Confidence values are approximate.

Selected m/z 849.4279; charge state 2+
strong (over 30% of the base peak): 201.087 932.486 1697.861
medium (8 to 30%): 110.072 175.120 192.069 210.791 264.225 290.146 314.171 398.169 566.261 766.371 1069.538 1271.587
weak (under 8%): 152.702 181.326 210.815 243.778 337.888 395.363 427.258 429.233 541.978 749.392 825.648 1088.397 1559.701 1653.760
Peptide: AELLSDHPAVVFEDR, confident, 99%
Mods: none; Formula: C75H116N20O25; Calculated monoisotopic mass: 1696.8420 Da; Precursor mass error: -0.5 ppm; Intensity explained: 74%; Cleavages seen: 8 of 14; Species: Bacillus subtilis; Measured neutral mass: 1696.841 Da; Residues the ladder does not order: A1-E2, S5-D6, P8-V11, F12-E13
Ions assigned: 110.07 imm H, 175.12 y1, 201.09 b2, 290.15 y2, 314.17 b3, 427.26 b4, 429.23 internal LLSD, 566.26 y4, 749.39 y13++, 766.37 b7, 932.49 y8, 1069.54 y9, 1271.59 y11, 1697.86 parent

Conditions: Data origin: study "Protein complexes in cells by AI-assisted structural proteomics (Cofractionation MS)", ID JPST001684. Sampled organism(s): Bacillus subtilis subsp. subtilis str. 168. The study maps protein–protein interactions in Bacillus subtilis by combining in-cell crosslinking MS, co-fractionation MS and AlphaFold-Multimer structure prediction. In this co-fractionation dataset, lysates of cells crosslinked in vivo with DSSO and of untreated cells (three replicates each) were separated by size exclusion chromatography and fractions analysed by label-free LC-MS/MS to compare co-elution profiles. Sample conditions: strain: 168. For digestion, trypsin was used. Mass spectrometer used: Q Exactive.